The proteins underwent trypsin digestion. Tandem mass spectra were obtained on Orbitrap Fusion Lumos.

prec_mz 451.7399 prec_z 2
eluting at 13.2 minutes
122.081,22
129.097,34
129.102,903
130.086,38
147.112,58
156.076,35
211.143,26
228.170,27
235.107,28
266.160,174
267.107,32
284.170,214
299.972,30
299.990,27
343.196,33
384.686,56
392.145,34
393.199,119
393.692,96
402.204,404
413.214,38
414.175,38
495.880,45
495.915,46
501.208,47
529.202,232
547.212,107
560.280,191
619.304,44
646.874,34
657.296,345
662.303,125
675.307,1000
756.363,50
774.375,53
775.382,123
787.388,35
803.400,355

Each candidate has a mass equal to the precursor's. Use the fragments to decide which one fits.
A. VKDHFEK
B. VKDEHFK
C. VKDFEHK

Answer C: VKDFEHK. How many b and y ions match? 8 for A, 8 for B and 11 for C.

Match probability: 0.99
Peak annotations: 675.307 y5, 129.102 y1-H2O, 402.204 y6 2+, 803.400 y6, 657.296 y5-H2O, 529.202 int DFEH, 284.170 y2, 560.280 y4, 266.160 y2-H2O, 393.199 y6-H2O 2+, 393.692 y6-NH3 2+, 147.112 y1, 756.363 b6, 619.304 b5, 413.214 y3, 130.086 y1-NH3, 414.175 int FEH, 392.145 int DFE, 343.196 b3, 267.107 int EH, 228.170 b2, 211.143 b2-NH3